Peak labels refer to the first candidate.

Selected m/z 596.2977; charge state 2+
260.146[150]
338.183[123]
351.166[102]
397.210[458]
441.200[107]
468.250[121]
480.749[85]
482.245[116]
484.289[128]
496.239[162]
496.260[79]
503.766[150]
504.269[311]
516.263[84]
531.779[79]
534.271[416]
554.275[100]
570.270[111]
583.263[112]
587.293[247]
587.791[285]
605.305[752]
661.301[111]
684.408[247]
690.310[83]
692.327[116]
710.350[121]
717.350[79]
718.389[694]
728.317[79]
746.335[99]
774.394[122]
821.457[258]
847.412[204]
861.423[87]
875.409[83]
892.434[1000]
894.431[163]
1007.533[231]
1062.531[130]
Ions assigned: y3 = 397.210, y4 = 534.271, y5 = 605.305, y6 = 718.389, y7 = 892.434, y9 = 1062.531, y9^2+ = 531.779, b5 = 587.293, y4-18 = 516.263, y7-17 = 875.409, p-17^2+ = 587.791, internal-C(+71.04)IAH = 496.239
Ranking:
* EGIC(+71.04)IAHSYK	99%
Mods: propionamide on C4 | Chemical formula: C52H82N14O16S | Monoisotopic mass: 1190.5754 Da | Mass error: +4.6 ppm | Matched intensity: 54% | Protein match: Metabotropic glutamate receptor 5 (GRM5, P41594) | Organism: Homo sapiens | Precursor neutral mass: 1190.581 Da

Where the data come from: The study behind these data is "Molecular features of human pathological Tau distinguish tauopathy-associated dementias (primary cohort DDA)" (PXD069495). The sample was taken from Homo sapiens. Sample details: material: cerebral cortex; clinical group: Alzheimer disease; extract: sarkosyl-insoluble fraction. Cleaved with trypsin. MS instrument: timsTOF Pro.